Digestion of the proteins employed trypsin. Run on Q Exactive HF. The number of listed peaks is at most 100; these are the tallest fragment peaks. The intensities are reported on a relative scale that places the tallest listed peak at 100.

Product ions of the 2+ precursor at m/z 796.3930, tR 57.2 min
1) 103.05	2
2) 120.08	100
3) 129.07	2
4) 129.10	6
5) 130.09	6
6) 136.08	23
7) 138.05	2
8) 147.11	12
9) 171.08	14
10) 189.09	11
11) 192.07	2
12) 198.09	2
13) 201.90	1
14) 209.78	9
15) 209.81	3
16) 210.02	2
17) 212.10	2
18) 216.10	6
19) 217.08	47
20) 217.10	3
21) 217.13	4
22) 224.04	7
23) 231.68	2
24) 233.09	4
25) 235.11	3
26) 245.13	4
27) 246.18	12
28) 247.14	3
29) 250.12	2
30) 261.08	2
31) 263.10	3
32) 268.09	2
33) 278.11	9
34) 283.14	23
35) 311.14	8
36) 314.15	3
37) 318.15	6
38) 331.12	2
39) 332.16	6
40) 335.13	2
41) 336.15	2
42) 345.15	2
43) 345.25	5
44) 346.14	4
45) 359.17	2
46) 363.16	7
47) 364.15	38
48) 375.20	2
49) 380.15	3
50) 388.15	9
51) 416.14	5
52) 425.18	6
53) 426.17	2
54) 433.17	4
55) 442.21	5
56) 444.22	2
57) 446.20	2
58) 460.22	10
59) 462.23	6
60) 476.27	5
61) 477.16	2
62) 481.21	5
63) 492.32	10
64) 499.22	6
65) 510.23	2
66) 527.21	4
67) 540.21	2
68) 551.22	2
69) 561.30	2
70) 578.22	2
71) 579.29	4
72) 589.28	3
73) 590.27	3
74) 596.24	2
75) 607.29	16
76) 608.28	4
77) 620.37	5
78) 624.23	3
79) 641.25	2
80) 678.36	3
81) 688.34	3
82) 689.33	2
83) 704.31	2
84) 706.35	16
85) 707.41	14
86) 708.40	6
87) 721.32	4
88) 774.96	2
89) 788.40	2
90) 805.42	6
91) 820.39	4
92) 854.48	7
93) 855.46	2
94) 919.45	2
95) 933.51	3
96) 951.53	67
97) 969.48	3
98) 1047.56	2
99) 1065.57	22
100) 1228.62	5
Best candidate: TDFYNPFSQFVVK
How sure: confident, 99%
Modified residues: none
Elemental formula: C77H106N16O21
Mass error: -0.2 ppm
Order taken from the database: T1-D2
Explained peaks:
m/z 120.08: immonium F
m/z 951.53: y8+
m/z 217.08: b2+
m/z 364.15: b3+
m/z 283.14: int(FY-CO)
m/z 136.08: immonium Y
m/z 1065.57: y9+
m/z 706.35: int(PFSQFV)
m/z 607.29: int(PFSQF)
m/z 707.41: y6+
m/z 147.11: y1+
m/z 246.18: y2+
m/z 189.09: a2+
m/z 460.22: int(PFSQ)
m/z 492.32: y4+
m/z 278.11: int(YN)
m/z 311.14: int(FY)
m/z 854.48: y7+
m/z 363.16: int(FSQ)
m/z 425.18: int(FYN)
m/z 332.16: int(PFS)
m/z 499.22: a4+
m/z 462.23: int(SQFV)
m/z 130.09: y1-NH3+
m/z 216.10: int(SQ)
m/z 129.10: y1-H2O+
m/z 476.27: y8++
m/z 345.25: y3+
m/z 1228.62: y10+
m/z 620.37: y5+
m/z 346.14: b3-H2O+
m/z 217.13: int(PF-CO)
m/z 527.21: b4+
m/z 245.13: int(PF)
m/z 314.15: int(PFS-H2O)
m/z 235.11: int(FS)
m/z 933.51: y8-H2O+
m/z 624.23: b5-NH3+
m/z 247.14: int(FV)
m/z 263.10: int(DF)
m/z 359.17: int(NPF)
m/z 345.15: int(FSQ-H2O)
m/z 336.15: a3+
m/z 510.23: int(FSQF)
m/z 212.10: int(NP)
m/z 375.20: int(QFV)
m/z 641.25: b5+
m/z 198.09: int(SQ-H2O)
m/z 1047.56: y9-H2O+
m/z 540.21: int(DFYN)
m/z 250.12: int(YN-CO)
m/z 446.20: int(NPFS)